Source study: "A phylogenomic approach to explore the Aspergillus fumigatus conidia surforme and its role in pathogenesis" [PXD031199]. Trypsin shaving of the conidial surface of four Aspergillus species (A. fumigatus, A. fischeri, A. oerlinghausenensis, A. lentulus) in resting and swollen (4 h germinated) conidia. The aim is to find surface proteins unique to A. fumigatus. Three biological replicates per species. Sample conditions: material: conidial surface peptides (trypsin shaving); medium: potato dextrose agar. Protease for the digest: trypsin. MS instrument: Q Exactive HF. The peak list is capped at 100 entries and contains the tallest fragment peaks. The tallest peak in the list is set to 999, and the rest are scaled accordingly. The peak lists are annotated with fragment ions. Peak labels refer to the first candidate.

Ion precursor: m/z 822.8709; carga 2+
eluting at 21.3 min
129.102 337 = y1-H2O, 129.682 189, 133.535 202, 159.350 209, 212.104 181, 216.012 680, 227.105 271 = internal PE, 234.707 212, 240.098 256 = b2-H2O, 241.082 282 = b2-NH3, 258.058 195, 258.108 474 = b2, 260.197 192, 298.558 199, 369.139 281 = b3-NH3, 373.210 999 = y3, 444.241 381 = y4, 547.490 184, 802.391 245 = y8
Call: QEQEAEQASEAAPEK (90%)
Elemental formula: C66H105N19O30; Monoisotopic mass: 1643.7275 Da; Precursor error: -0.1 ppm; Share of listed intensity explained: 59%; Backbone bonds with an ion: 4 of 14; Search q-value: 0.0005; Residues the ladder does not order: Q1-E2, Q3-Q7, A8-A11, P13-K15